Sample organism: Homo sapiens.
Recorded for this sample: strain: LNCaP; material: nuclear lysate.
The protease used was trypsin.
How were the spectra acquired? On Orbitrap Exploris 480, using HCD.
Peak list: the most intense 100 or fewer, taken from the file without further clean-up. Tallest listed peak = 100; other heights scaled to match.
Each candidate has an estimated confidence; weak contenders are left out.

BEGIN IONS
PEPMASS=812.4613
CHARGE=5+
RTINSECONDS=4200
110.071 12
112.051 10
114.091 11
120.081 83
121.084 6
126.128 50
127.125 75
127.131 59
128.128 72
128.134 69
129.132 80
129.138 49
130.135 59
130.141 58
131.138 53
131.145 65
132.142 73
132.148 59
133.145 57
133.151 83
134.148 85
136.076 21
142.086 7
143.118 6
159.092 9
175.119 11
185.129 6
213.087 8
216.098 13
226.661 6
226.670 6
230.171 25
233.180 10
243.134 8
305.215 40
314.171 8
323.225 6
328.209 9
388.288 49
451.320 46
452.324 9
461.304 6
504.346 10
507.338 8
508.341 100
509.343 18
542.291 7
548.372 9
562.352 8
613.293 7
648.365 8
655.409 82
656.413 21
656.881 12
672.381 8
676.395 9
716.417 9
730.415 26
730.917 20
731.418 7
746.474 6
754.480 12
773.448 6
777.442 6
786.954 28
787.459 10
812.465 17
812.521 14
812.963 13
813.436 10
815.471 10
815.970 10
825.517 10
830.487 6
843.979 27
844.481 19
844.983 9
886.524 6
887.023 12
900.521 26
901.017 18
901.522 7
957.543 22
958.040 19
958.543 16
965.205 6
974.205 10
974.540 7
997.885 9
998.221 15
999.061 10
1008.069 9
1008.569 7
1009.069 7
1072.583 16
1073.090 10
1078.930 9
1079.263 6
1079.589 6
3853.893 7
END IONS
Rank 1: [+42.0106]-VEADRPGK[+304.2071]LFIGGLNTETNEK[+304.2071]ALEAVFGK[+304.2071] (high)
Error: +0.8 ppm
Bond coverage: 18 of 28
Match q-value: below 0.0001
Protein's organism: Homo sapiens
Neutral mass: 4057.270 Da
Labelled peaks: 114.091 [a1]; 120.081 [imm(F)]; 121.084 [imm(F) M+1]; 126.128 [reporter ion]; 127.125 [reporter ion]; 127.131 [reporter ion]; 128.128 [reporter ion]; 128.134 [reporter ion]; 129.132 [reporter ion]; 129.138 [reporter ion]; 130.135 [reporter ion]; 130.141 [reporter ion]; 131.138 [reporter ion]; 131.145 [reporter ion]; 132.142 [reporter ion]; 132.148 [reporter ion]; 133.145 [reporter ion]; 133.151 [reporter ion]; 134.148 [reporter ion]; 142.086 [b1]; 185.129 [int(AL)]; 216.098 [int(NT)]; 243.134 [a2]; 305.215 [tag ion]; 314.171 [a3]; 328.209 [y3²⁺]; 451.320 [y1]; 452.324 [y1 M+1]; 504.346 [int(K[+304.2071]A)]; 508.341 [y2]; 509.343 [y2 M+1]; 562.352 [int(EK[+304.2071])]; 613.293 [b5]; 648.365 [b9-NH3²⁺]; 655.409 [y3]; 656.413 [y3 M+1]; 656.881 [b9²⁺]; 672.381 [b16³⁺]; 676.395 [int(NEK[+304.2071])]; 730.415 [b10²⁺]; 730.917 [b10²⁺ M+1]; 731.418 [b10²⁺ M+2]; 746.474 [int(EK[+304.2071]AL)]; 754.480 [y4]; 777.442 [int(TNEK[+304.2071])]; 786.954 [b11²⁺]; 787.459 [b11²⁺ M+1]; 812.465 [parent⁵⁺]; 815.471 [b12²⁺]; 815.970 [b12²⁺ M+1]; 825.517 [y5]; 843.979 [b13²⁺]; 844.481 [b13²⁺ M+1]; 844.983 [b13²⁺ M+2]; 900.521 [b14²⁺]; 901.017 [b14²⁺ M+1]; 901.522 [b14²⁺ M+2]; 957.543 [b15²⁺]; 958.040 [b15²⁺ M+1]; 958.543 [b15²⁺ M+2]; 974.205 [b21³⁺]; 974.540 [b21³⁺ M+1]; 997.885 [b22³⁺]; 998.221 [b22³⁺ M+1]; 999.061 [b16-H2O²⁺]; 1008.069 [b16²⁺]; 1008.569 [b16²⁺ M+1]; 1009.069 [b16²⁺ M+2]; 1072.583 [b17²⁺]; 1073.090 [b17²⁺ M+1]